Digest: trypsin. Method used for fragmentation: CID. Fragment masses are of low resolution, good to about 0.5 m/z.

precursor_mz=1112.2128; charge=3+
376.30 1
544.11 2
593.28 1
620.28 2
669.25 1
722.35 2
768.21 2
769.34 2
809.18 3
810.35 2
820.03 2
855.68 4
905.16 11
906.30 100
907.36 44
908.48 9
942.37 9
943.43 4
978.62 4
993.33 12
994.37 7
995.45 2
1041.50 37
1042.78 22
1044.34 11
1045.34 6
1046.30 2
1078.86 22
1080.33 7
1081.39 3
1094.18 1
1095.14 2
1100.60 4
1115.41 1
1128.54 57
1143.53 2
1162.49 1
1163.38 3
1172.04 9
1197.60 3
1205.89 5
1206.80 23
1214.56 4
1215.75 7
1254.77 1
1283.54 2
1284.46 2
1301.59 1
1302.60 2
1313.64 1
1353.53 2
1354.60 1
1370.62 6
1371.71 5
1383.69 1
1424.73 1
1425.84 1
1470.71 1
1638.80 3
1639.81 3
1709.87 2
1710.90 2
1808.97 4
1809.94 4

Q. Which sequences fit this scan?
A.
  (tmt)-SYIEGYVPSQADVAVFEAVSSPPPADLC(cam)H (prob. 99%)

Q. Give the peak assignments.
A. y4 (544.11) | b3 (593.28) | y7 (809.18) | b15 2+ (905.16) | y8 (906.30) | y8 iso1 (907.36) | b6 (942.37) | b6 iso1 (943.43) | b16 2+ (978.62) | y9 (993.33) | y9 iso1 (994.37) | b7 (1041.50) | b17 2+ (1042.78) | b18 2+ (1078.86) | y10 (1080.33) | y10 iso1 (1081.39) | b19 2+ (1128.54) | b20 2+ (1172.04) | b10 (1353.53) | b10 iso1 (1354.60) | b13 (1638.80) | b13 iso1 (1639.81) | b15 (1808.97) | b15 iso1 (1809.94)

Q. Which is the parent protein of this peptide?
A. Elongation factor 1-beta (EEF1B2, P24534), residues 23 to 51.

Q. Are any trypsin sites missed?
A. None present.